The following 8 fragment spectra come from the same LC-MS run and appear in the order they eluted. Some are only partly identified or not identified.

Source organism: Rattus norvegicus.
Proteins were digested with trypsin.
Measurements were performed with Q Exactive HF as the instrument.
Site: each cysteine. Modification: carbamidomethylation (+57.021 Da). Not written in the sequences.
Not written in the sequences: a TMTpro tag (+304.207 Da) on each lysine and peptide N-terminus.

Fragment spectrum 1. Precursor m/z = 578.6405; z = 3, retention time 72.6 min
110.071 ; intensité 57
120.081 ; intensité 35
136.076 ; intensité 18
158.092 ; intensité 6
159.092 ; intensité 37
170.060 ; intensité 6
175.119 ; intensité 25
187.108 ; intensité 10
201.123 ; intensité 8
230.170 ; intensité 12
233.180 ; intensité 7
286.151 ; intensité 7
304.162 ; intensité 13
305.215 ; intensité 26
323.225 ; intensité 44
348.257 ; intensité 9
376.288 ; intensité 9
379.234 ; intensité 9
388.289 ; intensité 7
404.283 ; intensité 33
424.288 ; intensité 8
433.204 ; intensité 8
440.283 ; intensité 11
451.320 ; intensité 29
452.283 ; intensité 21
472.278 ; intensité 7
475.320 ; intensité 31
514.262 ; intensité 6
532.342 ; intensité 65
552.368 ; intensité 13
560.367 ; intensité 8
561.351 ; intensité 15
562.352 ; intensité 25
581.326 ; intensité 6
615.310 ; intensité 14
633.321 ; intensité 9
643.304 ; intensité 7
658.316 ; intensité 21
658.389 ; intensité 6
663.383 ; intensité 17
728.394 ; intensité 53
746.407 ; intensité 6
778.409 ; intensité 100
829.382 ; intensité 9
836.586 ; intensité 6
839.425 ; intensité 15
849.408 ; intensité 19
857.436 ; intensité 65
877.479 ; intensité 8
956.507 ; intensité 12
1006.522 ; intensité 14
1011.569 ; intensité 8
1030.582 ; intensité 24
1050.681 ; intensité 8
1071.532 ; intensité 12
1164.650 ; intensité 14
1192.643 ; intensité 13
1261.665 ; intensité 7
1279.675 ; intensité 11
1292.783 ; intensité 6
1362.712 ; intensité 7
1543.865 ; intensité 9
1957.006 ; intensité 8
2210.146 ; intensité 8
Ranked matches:
#1 VAGMDVELT(-18.01)VEER (confidence 60%)
#2 VAGMDVELTVE(-18.01)ER (confidence 10%)
These differ only in where the modification sits.
Assigned peaks, taking the likeliest candidate: y1-NH3 (158.092); y1 (175.119); y2-H2O (286.151); y2 (304.162); cleaved tag (305.215); a1 (376.288); b1 (404.283); y3 (433.204); b2 (475.320); y4-H2O (514.262); b3 (532.342); y5 (615.310); b4 (663.383); y6 (728.394); b5 (778.409); y7-H2O (839.425); y7 (857.436); b6 (877.479); y8 (956.507); b7 (1006.522); y9 (1071.532)

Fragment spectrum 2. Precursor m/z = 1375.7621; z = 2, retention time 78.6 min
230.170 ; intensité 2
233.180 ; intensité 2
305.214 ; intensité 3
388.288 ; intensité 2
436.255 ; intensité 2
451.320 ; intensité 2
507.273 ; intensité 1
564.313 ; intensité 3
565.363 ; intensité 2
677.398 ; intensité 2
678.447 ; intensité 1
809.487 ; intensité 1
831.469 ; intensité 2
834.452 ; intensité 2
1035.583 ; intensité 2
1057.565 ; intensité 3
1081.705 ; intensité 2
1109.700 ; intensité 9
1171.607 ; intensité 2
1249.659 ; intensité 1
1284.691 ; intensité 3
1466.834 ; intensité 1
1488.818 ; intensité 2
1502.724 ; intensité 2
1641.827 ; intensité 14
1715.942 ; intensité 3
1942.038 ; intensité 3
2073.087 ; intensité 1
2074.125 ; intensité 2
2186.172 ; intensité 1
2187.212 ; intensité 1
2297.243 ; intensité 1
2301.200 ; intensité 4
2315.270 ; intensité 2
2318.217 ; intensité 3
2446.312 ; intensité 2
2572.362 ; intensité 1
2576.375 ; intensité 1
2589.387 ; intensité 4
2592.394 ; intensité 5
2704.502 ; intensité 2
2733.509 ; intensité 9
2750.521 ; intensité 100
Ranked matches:
#1 MQLKPMEINPEMLNK and a sodium ion in place of a proton (+21.982 Da), position not fixed by the fragments (confidence 90%)
Protein match: Ubiquitin carboxyl-terminal hydrolase isozyme L1 (Uchl1, Q00981); Protein positions: 1-15
Assigned peaks: cleaved tag (305.214); b1 (436.255); y1 (451.320); b2 (564.313); y2 (565.363); b3 (677.398); y3 (678.447); y4 (809.487); y6 (1057.565); a4 (1081.705); b4 (1109.700); y7 (1171.607); y8 (1284.691); b7 (1466.834); y11 (1641.827); b11 (1942.038); b12 (2073.087); y12 (2074.125); b13 (2186.172); y13 (2187.212); y14-H2O (2297.243); y14 (2315.270); precursor (2750.521)

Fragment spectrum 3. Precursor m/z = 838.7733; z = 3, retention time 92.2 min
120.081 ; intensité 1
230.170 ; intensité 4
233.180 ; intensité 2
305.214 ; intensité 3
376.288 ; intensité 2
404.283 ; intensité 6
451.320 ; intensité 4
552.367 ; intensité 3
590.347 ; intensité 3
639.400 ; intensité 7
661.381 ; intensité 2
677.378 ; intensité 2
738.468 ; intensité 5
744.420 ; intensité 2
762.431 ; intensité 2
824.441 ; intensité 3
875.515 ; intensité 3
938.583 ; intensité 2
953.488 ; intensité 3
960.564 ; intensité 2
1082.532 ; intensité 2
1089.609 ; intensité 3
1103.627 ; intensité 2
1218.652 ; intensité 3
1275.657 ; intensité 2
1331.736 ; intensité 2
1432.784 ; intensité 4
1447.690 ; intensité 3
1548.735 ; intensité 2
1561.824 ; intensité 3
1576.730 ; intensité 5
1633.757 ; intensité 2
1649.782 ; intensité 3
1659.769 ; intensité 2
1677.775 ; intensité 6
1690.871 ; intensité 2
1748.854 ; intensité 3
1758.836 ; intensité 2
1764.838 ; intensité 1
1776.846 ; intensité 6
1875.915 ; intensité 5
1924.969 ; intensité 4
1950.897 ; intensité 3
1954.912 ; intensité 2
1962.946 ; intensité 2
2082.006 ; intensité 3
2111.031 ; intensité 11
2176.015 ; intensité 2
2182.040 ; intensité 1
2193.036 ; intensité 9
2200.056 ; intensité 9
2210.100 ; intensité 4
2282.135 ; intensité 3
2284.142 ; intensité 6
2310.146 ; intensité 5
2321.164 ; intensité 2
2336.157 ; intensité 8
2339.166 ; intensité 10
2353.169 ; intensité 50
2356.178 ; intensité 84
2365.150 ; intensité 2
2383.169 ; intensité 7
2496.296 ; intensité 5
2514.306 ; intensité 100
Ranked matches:
#1 VGESFEETLEETVVSTK plus a sodium ion in place of a proton (+21.982 Da), site not determined (confidence 90%)
Protein match: Alpha-internexin (Ina, P23565); Protein positions: 471-487
Assigned peaks: imm F (120.081); cleaved tag (305.214); a1 (376.288); b1 (404.283); y1 (451.320); y2 (552.367); b3 (590.347); y3 (639.400); b4 (677.378); y4 (738.468); b5 (824.441); y6 (938.583); b6 (953.488); b7 (1082.532); y8 (1218.652); y9 (1331.736); y10 (1432.784); b10 (1447.690); a11 (1548.735); y11 (1561.824); b11 (1576.730); a12 (1649.782); b12-H2O (1659.769); b12 (1677.775); y12 (1690.871); a13 (1748.854); b13-H2O (1758.836); b13 (1776.846); b14 (1875.915); y14 (1924.969); b15 (1962.946); y16 (2111.031); precursor (2514.306)

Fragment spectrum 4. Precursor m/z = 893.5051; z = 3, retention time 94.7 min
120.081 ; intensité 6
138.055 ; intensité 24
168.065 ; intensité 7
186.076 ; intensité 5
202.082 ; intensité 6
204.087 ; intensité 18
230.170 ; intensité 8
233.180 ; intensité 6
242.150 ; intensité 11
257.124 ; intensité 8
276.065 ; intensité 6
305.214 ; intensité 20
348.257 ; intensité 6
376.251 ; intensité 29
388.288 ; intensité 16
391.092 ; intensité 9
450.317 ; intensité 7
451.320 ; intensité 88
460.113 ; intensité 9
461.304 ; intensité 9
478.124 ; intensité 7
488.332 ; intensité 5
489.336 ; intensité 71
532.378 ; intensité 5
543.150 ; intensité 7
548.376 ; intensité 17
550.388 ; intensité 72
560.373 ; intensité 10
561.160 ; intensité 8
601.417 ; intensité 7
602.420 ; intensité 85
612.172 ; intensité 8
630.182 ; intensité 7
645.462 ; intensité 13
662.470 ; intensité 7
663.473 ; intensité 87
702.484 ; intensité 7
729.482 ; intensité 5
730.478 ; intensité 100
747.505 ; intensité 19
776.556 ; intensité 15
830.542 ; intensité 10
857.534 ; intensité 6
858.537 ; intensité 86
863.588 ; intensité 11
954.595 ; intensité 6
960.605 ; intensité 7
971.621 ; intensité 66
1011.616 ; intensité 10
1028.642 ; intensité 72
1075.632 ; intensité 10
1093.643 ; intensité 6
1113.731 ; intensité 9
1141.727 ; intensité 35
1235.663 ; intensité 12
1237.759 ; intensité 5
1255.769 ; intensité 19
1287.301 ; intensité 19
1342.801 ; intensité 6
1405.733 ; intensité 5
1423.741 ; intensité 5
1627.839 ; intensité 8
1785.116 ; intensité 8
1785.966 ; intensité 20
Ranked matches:
#1 AILQQLGLNSTCDD(-18.01)SILVK (confidence 50%)
#2 AILQQLGLNST(-18.01)CDDSILVK (confidence 25%)
#3 AILQQLGLNSTCD(-18.01)DSILVK (confidence 10%)
These differ only in where the modification sits.
Protein match: Hexokinase-1 (Hk1, P05708); Protein positions: 802-820
Assigned peaks, taking the likeliest candidate: int. NS (202.082); int. LQ (242.150); int. QQ (257.124); int. CD (276.065); cleaved tag (305.214); a1 (348.257); b1 (376.251); y1 (451.320); int. CDD(-18.01)S (460.113); b2 (489.336); y2-H2O (532.378); y2 (550.388); b3 (602.420); y3-H2O (645.462); y3 (663.473); a4 (702.484); b4 (730.478); y4 (776.556); a5 (830.542); b5 (858.537); y5 (863.588); b6-NH3 (954.595); y6 (960.605); b6 (971.621); b7-NH3 (1011.616); b7 (1028.642); y7 (1075.632); a8 (1113.731); b8 (1141.727); y8 (1235.663); b9-H2O (1237.759); b9 (1255.769); b10 (1342.801); y10-H2O (1405.733); y10 (1423.741)

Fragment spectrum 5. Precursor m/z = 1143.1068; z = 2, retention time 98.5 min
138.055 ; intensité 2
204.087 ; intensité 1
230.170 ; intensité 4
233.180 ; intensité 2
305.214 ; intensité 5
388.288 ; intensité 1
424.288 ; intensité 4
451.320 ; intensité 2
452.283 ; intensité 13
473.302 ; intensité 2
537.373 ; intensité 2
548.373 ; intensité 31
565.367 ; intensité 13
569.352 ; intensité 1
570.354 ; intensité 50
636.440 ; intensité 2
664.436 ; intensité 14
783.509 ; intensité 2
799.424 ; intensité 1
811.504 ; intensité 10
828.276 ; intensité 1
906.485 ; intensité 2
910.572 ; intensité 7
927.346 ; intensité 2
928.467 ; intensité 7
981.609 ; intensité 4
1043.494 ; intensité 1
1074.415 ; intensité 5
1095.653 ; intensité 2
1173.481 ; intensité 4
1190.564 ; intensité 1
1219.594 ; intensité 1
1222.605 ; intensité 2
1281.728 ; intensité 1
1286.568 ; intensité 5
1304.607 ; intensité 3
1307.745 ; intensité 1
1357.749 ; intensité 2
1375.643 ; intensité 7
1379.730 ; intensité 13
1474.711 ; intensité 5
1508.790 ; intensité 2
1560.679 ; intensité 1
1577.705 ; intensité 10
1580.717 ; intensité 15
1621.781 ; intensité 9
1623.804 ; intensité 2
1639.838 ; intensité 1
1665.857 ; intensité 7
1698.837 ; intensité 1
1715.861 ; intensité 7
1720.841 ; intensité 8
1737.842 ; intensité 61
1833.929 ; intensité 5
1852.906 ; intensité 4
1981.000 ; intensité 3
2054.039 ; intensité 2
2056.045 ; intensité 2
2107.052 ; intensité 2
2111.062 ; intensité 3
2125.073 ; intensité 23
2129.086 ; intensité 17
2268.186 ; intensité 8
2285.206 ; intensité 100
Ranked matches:
#1 FLVFVANFDENDPK and a sodium ion in place of a proton (+21.982 Da), position not fixed by the fragments (confidence 90%)
Protein match: Rab GDP dissociation inhibitor alpha (Gdi1, P50398); Protein positions: 143-156
Assigned peaks: cleaved tag (305.214); a1 (424.288); y1 (451.320); b1 (452.283); a2 (537.373); y2 (548.373); b2 (565.367); a3 (636.440); b3 (664.436); a4 (783.509); b4 (811.504); y5 (906.485); b5 (910.572); b6 (981.609); y6 (1043.494); b7 (1095.653); y7 (1190.564); y8 (1304.607); y9 (1375.643); b9 (1379.730); y10 (1474.711); y11 (1621.781); y12 (1720.841); b12 (1737.842); y13 (1833.929); precursor (2285.206)

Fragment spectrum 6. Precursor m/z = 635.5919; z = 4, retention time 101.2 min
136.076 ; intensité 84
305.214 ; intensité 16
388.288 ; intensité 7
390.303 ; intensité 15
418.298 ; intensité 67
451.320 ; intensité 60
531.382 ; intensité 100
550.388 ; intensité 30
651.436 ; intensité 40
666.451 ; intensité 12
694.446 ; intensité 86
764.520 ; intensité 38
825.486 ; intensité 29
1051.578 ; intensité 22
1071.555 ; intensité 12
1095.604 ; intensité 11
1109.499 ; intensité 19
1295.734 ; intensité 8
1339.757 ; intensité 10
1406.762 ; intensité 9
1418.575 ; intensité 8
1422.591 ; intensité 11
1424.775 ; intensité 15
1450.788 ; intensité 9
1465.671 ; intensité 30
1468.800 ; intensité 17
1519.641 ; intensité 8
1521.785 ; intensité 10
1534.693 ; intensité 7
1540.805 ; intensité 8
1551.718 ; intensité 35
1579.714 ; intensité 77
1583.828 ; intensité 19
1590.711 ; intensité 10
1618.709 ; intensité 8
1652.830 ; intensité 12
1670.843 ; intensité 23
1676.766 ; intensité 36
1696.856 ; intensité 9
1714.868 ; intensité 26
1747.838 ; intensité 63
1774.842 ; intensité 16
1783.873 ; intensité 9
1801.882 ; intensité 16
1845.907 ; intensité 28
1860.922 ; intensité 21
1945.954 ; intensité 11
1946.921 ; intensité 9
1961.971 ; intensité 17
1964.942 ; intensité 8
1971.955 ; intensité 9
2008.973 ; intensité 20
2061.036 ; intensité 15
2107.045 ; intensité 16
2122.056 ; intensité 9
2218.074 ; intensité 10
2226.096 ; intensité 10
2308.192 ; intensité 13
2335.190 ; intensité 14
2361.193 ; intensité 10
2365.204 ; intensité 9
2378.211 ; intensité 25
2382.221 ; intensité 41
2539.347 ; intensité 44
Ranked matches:
#1 ILYMMDEINNPVLTVK + a calcium ion in place of two protons (+37.947 Da) (site open) (confidence 90%)
Assigned peaks: imm Y (136.076); cleaved tag (305.214); a1 (390.303); b1 (418.298); y1 (451.320); b2 (531.382); y2 (550.388); y3 (651.436); a3 (666.451); b3 (694.446); y4 (764.520); b4 (825.486); b6 (1071.555); y10-H2O (1450.788); b9 (1465.671); y10 (1468.800); a10 (1551.718); b10 (1579.714); y11 (1583.828); b11 (1676.766); y12-H2O (1696.856); y12 (1714.868); y13 (1845.907); b14-H2O (1971.955); y14 (2008.973); y15 (2122.056); precursor (2539.347)

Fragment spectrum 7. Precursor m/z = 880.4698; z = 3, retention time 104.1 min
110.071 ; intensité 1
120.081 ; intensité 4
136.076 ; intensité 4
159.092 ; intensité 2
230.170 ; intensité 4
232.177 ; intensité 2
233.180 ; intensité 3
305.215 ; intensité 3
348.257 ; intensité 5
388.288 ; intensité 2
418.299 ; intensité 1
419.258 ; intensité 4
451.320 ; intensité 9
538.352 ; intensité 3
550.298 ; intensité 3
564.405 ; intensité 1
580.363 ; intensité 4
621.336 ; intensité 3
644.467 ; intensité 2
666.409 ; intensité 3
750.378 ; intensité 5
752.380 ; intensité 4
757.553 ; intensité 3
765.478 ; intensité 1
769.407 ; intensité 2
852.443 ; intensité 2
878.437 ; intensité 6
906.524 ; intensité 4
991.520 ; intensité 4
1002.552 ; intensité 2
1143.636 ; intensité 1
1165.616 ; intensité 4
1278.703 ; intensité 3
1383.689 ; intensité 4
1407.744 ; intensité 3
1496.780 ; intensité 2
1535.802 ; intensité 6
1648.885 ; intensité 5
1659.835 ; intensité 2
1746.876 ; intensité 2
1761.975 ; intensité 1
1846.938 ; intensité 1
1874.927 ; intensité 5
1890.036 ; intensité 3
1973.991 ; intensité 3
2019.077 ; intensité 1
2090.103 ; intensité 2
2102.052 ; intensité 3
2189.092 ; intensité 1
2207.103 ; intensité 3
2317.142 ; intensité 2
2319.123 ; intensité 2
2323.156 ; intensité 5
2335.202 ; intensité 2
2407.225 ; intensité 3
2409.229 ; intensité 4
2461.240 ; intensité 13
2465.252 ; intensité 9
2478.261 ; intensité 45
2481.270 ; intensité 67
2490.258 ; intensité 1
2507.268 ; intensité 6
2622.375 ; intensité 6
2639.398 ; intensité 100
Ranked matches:
#1 NMAEQIIQEIYSQVQSK with a sodium ion in place of a proton (+21.982 Da) (unlocalised) (confidence 90%)
Protein match: Transketolase (Tkt, P50137); Protein positions: 265-281
Assigned peaks: imm Y (136.076); cleaved tag (305.215); b1 (419.258); y1 (451.320); y2 (538.352); b2 (550.298); b3 (621.336); y3 (666.409); b4 (750.378); y4 (765.478); b5 (878.437); b6 (991.520); y7 (1143.636); b9 (1383.689); y9 (1407.744); b10 (1496.780); y10 (1535.802); y11 (1648.885); b11 (1659.835); b12 (1746.876); y12 (1761.975); a13 (1846.938); b13 (1874.927); y13 (1890.036); b14 (1973.991); y14 (2019.077); y15 (2090.103); b15 (2102.052); b16 (2189.092); precursor (2639.398)

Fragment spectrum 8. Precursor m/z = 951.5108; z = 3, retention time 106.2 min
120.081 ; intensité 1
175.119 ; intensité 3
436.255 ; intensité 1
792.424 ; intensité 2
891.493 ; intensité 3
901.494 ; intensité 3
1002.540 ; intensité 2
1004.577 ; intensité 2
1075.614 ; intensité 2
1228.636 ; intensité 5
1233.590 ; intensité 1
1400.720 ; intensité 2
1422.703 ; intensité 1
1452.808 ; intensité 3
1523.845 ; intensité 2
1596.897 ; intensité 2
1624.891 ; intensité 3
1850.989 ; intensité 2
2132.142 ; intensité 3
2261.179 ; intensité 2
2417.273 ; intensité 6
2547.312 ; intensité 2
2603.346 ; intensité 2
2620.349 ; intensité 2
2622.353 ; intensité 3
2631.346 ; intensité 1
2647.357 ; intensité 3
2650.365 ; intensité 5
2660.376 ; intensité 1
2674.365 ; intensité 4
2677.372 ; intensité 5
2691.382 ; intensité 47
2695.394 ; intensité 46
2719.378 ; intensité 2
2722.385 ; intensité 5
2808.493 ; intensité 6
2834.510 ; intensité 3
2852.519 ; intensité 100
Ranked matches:
#1 MGVEAVLALLEATPETPACVVSLR with a sodium ion in place of a proton (+21.982 Da) (unlocalised) (confidence 90%)
Protein match: ATP-dependent 6-phosphofructokinase, platelet type (Pfkp, P47860); Protein positions: 325-348
Assigned peaks: y1 (175.119); b1 (436.255); b5 (792.424); b6 (891.493); y8 (901.494); y9 (1002.540); b7 (1004.577); b8 (1075.614); y11 (1228.636); y13 (1400.720); b11 (1452.808); b12 (1523.845); a13 (1596.897); b13 (1624.891); b15 (1850.989); y20 (2132.142); y21 (2261.179); y23 (2417.273); b22-H2O (2547.312); b23-H2O (2660.376); precursor (2852.519)